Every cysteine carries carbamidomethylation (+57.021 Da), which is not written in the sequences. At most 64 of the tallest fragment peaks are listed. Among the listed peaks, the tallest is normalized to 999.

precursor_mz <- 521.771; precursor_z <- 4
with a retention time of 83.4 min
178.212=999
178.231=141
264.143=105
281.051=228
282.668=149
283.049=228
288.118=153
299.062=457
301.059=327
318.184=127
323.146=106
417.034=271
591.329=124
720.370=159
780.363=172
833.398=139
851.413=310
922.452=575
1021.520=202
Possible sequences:
  GLGHQVATDALVAMEK(gg)AMK - fairly confident, 90%
Modified residues: a diglycine remnant of ubiquitin on K16
Calculated mass: 2083.0554 Da
Bond coverage: 5 of 18
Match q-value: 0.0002
Protein: RNA-splicing ligase RtcB homolog (RTCB, Q9Y3I0)
Residues: 264-282
Measured neutral mass: 2083.055 Da
Order not fixed by the main ion series: G1-L11, K16-K19
Matched peaks:
y4: 591.329
y5: 720.370
y6: 851.413
y7: 922.452
y8: 1021.520
y6-H2O: 833.398
ATD internal: 288.118
GHQ internal: 323.146

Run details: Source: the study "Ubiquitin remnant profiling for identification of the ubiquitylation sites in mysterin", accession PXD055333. Source species: Homo sapiens. Sample conditions: strain: HEK293T; material: cells; genotype: mysterin RING finger mutant (H4014N) overexpression; extract: K-ε-GG ubiquitin remnant peptide enrichment. The digestion used trypsin. MS/MS on Orbitrap Fusion Lumos, fragmentation by HCD.